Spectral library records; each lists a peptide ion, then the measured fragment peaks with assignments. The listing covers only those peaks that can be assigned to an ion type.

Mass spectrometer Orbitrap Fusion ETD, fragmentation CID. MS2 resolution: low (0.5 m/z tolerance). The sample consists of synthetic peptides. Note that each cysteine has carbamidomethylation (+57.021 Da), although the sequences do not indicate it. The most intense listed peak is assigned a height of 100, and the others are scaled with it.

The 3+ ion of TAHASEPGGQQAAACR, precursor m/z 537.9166
335.13 / 13 y2;
406.22 / 36 y3;
450.21 / 11 b5-18;
459.91 / 18 y9^2+ or b10-18^2+;
477.27 / 73 y4;
478.23 / 23 y4 13C;
508.48 / 42 y10^2+;
531.96 / 100 parent-18^3+;
548.25 / 53 y5;
549.27 / 14 y5 13C;
568.51 / 97 b12^2+;
597.37 / 52 b6;
598.33 / 16 b6 13C;
603.96 / 54 b13^2+;
639.55 / 17 b14^2+;
676.32 / 26 y6;
677.24 / 13 y6 13C;
719.50 / 20 b15^2+
Probability: 0.99

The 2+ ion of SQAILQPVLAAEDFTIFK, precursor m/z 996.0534
513.34 / 10 b5;
641.41 / 15 b6;
837.51 / 8 b8;
879.51 / 8 y16-18^2+;
888.49 / 17 y16^2+;
933.55 / 8 b9-17;
950.43 / 11 b9;
952.56 / 20 y17^2+;
970.50 / 19 y8;
971.57 / 9 y8 13C;
986.77 / 38 parent-18^2+;
1021.59 / 8 b10;
1041.51 / 12 y9;
1154.61 / 9 y10;
1350.69 / 100 y12;
1351.66 / 43 y12 13C;
1478.71 / 19 y13;
1479.73 / 10 y13 13C;
1591.83 / 13 y14
Probability: 0.90

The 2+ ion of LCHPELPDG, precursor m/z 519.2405
270.10 / 5 y3-18;
288.10 / 56 y3;
401.22 / 7 y4;
402.18 / 2 y4 13C;
411.15 / 12 b3;
412.29 / 2 b3 13C;
424.22 / 15 b7^2+;
481.88 / 48 b8^2+;
508.08 / 2 b4;
510.07 / 20 parent-18^2+;
627.30 / 10 y6;
628.28 / 4 y6 13C;
637.25 / 9 b5;
638.35 / 3 b5 13C;
750.39 / 100 b6;
751.37 / 38 b6 13C;
764.36 / 3 y7
Probability: 0.99